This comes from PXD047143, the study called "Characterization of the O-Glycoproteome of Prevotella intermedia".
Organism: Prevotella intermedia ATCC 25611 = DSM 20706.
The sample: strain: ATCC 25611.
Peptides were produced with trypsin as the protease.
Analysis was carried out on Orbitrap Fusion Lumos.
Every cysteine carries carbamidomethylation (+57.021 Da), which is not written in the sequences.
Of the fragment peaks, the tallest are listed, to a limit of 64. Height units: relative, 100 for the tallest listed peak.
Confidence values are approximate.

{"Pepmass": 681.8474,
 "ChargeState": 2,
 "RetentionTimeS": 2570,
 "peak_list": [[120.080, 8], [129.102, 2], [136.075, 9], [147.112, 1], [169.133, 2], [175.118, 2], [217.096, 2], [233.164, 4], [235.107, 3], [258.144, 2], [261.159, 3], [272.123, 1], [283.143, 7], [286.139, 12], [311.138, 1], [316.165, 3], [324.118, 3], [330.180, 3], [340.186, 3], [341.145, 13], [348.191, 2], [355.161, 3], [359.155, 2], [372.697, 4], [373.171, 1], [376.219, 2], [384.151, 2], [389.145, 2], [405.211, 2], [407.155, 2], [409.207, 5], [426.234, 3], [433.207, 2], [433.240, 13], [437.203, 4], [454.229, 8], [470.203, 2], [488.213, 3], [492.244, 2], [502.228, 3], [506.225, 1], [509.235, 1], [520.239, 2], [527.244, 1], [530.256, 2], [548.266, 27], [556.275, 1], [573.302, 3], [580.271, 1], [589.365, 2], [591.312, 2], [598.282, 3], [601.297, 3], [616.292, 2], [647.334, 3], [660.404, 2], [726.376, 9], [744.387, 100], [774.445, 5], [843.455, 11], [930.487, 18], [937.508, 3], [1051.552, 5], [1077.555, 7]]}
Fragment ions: 147.11 [y1], 376.22 [y4], 433.24 [y5], 548.27 [y6], 647.33 [y7], 744.39 [y8], 372.70 [y8^2], 843.46 [y9], 930.49 [y10], 1077.56 [y11], 286.14 [b3], 433.21 [b4], 520.24 [b5], 129.10 [y1-H2O], 530.26 [y6-H2O], 726.38 [y8-H2O], 502.23 [b5-H2O], 601.30 [b6-H2O], 258.14 [a3], 405.21 [a4], 492.24 [a5], 217.10 [internal-FS-H2O], 233.16 [internal-IF-CO], 235.11 [internal-FS], 261.16 [internal-IF], 272.12 [internal-VN(+0.98)G], 330.18 [internal-IFS-H2O], 348.19 [internal-IFS], 527.24 [internal-PVN(+0.98)GGT], 120.08 [Imm-F]
Proposed sequence: GDIFSVPVN(+0.98)GGTAK
ID confidence: confident, 99%
Chemical formula: C60H95N15O21 | Monoisotopic mass: 1361.6827 Da | Residues whose order the peaks leave open: G1-I3, G11-A13